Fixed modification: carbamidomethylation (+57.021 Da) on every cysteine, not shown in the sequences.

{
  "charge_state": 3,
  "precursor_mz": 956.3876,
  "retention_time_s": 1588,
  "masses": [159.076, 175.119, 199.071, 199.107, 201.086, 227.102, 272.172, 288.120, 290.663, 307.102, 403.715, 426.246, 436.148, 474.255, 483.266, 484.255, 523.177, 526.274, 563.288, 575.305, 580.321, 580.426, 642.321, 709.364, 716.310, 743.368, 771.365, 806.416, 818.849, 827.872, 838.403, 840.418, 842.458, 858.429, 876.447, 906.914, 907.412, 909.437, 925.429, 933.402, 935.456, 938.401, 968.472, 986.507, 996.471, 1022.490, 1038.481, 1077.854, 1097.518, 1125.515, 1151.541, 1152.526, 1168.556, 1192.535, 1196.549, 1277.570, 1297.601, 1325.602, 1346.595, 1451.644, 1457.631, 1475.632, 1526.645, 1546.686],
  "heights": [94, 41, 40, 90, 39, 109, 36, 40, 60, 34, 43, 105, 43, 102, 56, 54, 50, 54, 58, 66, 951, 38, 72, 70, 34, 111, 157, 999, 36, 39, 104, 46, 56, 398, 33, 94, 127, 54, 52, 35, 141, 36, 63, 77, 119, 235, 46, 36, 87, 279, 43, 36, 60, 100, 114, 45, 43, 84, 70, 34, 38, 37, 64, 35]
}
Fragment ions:
ion	m/z
y1 +R	175.119
y2 +P	272.172
y4 +PG	426.246
y5 +G	483.266
y6 +P	580.321
y6++	290.663
y7 +E	709.364
y8 +P	806.416
y8++	403.715
y9 +E	935.456
y10 +S	1022.490
y11 +E	1151.541
b2 +SA	159.076
b3 +E	288.120
b6 +PTR	642.321
b7 +E	771.365
b9 +PG	925.429
b10 +A	996.471
b11 +E	1125.515
b12 +A	1196.549
b13 +E	1325.602
y6-NH3	563.288
y13-H3PO4	1277.570
b15-H3PO4	1451.644
a7	743.368
a11	1097.518
a12	1168.556
a13	1297.601
internal-PT	199.107
internal-AE	201.086
internal-EP	227.102
internal-EPTR	484.255
ID: SAEPTREPGAEAES[Phospho]GS[Phospho]ESEPEPGPGPR
Confidence: confident, 99%
PTMs: phosphorylation on S14 and phosphorylation on S16 | Error: +2.7 ppm | Matched intensity: 68% | Bonds covered: 19 of 26 | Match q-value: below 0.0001 | Source protein: Protein unc-119 homolog A (Unc119, Q9Z2R6) | Species: Mus musculus | Measured neutral mass: 2866.141 Da | Residues whose order the peaks leave open: S1-A2, P4-R6, P8-G9, S14-S16, P24-G25

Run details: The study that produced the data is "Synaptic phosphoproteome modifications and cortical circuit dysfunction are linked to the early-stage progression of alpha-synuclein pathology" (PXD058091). Sampled organism(s): Mus musculus. The sample: strain: C57; material: sensorimotor cortex homogenate; treatment: monomeric alpha-synuclein (control); time: 3 months post-injection; extract: phosphopeptide enrichment (PolyMAC). The protein sample was treated with trypsin for digestion. Measured on Orbitrap Fusion Lumos (HCD).